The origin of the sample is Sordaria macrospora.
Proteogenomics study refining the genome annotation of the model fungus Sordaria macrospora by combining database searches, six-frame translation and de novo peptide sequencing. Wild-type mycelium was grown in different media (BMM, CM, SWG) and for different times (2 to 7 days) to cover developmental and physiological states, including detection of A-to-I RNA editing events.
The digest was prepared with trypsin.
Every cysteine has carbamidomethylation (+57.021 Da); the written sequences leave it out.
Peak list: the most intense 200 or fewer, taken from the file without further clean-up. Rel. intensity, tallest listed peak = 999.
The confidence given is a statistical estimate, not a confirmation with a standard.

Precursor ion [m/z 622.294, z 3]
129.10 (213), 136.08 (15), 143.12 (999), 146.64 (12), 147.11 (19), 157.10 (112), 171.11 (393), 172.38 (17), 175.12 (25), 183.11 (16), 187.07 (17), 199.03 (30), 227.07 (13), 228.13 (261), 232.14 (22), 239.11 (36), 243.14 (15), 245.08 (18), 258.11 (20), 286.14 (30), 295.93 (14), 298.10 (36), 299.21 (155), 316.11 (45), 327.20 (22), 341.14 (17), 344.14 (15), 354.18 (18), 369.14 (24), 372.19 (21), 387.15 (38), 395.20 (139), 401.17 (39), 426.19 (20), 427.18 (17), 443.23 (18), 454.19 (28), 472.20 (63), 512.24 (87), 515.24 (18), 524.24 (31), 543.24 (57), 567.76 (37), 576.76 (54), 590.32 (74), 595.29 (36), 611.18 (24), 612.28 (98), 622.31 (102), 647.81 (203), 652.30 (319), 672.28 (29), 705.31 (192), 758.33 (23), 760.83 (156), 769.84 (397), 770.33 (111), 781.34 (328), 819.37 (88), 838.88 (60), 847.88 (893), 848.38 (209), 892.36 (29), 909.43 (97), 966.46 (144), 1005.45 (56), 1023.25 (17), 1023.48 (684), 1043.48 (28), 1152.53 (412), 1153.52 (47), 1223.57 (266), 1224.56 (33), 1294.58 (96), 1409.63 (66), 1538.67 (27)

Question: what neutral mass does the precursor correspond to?
M = (m/z − 1.00728) × 3 = 1863.860 Da.

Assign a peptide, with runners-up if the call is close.
AVGVEDAAEGGKEGAEYGR (prob. 99%)

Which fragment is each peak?
| m/z | ion |
|---|---|
| 175.12 | y1 |
| 232.14 | y2 |
| 395.20 | y3 |
| 524.24 | y4 |
| 595.29 | y5 |
| 652.30 | y6 |
| 781.34 | y7 |
| 909.43 | y8 |
| 966.46 | y9 |
| 1023.48 | y10 |
| 512.24 | y10^2+ |
| 1152.53 | y11 |
| 576.76 | y11^2+ |
| 1223.57 | y12 |
| 612.28 | y12^2+ |
| 1294.58 | y13 |
| 647.81 | y13^2+ |
| 1409.63 | y14 |
| 705.31 | y14^2+ |
| 1538.67 | y15 |
| 769.84 | y15^2+ |
| 819.37 | y16^2+ |
| 847.88 | y17^2+ |
| 171.11 | b2 |
| 228.13 | b3 |
| 327.20 | b4 |
| 567.76 | y11-H2O^2+ |
| 760.83 | y15-H2O^2+ |
| 838.88 | y17-H2O^2+ |
| 143.12 | a2 |
| 299.21 | a4 |
| 157.10 | internal VG |
| 187.07 | internal DA |
| 227.07 | internal ED-H2O |
| 243.14 | internal GGK |
| 245.08 | internal ED |
| 258.11 | internal DAA |
| 286.14 | internal GVE |
| 298.10 | internal EDA-H2O |
| 316.11 | internal EDA |
| 344.14 | internal VED |
| 372.19 | internal EGGK |
| 387.15 | internal EDAA |
| 401.17 | internal GVED |
| 136.08 | imm. Y |
| 848.38 | y17^2+ isotope |